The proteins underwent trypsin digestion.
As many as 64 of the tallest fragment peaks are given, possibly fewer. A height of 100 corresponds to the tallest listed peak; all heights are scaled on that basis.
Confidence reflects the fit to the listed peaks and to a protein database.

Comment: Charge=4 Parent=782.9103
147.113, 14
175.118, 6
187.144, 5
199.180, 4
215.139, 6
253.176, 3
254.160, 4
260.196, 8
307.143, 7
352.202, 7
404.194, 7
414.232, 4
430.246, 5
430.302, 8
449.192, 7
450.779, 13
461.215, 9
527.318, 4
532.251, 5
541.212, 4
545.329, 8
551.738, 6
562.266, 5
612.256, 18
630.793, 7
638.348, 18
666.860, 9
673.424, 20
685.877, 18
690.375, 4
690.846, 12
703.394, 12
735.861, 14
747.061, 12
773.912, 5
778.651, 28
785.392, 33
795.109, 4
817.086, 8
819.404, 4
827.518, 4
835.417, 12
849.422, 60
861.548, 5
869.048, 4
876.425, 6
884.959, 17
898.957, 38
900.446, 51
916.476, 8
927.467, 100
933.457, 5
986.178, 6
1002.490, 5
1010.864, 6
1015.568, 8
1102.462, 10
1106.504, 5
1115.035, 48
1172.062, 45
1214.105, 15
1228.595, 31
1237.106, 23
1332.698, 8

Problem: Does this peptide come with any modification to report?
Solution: Yes, namely cyclisation to pyroglutamate on the N-terminus.

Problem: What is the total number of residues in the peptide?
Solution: 28 amino acid residues.

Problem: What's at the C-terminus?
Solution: Lysine, K.

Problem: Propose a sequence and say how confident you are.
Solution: [Gln->pyro-Glu]-QYDGSGRPYPRPLVQVGPYDNLKDVALK
Estimated confidence: 0.99

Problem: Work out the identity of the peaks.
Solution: 147.113: y1, 260.196: y2, 430.302: y4, 545.329: y5, 673.424: y6, 450.779: y8 2+, 1015.568: y9, 638.348: y11 2+, 666.860: y12 2+, 630.793: b11 2+, 735.861: b13 2+, 785.392: b14 2+, 849.422: b15 2+, 898.957: b16 2+, 927.467: b17 2+, 1115.035: b20 2+, 1172.062: b21 2+, 1228.595: b22 2+, 819.404: b22 3+, 900.446: b24 3+, 933.457: b25 3+, 527.318: y5-H2O, 778.651: precursor-NH3 4+, 254.160: internal RP, 414.232: internal KDVA

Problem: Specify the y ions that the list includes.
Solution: y1, y2, y4, y5, y6, y8, y9, y11 and y12.